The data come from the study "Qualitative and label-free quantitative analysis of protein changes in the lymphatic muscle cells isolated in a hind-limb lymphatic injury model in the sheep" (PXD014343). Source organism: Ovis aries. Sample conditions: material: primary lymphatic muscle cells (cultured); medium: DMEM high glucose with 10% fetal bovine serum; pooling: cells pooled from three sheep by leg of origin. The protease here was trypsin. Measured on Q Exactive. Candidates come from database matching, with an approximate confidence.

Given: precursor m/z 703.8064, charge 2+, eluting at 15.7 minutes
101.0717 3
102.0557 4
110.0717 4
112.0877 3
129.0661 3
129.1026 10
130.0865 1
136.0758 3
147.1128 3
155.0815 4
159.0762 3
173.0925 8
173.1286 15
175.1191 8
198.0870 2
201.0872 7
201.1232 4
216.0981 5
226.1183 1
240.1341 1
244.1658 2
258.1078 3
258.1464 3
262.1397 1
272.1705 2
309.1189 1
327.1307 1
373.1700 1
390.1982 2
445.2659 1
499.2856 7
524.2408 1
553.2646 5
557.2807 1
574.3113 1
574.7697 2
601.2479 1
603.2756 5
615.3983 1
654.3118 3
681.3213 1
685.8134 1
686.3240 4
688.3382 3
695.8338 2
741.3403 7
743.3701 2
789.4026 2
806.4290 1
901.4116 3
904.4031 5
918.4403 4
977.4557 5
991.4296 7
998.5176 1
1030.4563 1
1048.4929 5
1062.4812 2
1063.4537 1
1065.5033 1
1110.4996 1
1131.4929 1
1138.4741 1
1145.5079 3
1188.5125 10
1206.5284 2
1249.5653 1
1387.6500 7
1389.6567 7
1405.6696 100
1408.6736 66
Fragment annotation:
ion	m/z
y1 +K	147.1128
y2 +D	262.1397
y3 +Q	390.1982
y4 +Y	553.2646
y5 +T	654.3118
y6 +S	741.3403
y7 +Y	904.4031
y8 +S	991.4296
y9 +A	1062.4812
y11 +GS	1206.5284
b2 +AE	201.0872
b3 +G	258.1078
y1-H2O	129.1026
y1-NH3	130.0865
y3-NH3	373.1700
y10-H2O	1131.4929
y11-H2O	1188.5125
b4-H2O	327.1307
a2	173.0925
immonium Q	101.0717
immonium E	102.0557
immonium Y	136.0758
Top hit: AEGSASYSTYQDK
Estimated confidence: 0.99
Could also be: nothing close
Formula: C59H87N15O25
Theoretical neutral mass: 1405.5998 Da
Intensity explained: 22%
Backbone bonds with an ion: 11 of 12
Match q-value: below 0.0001
Neutral mass: 1405.598 Da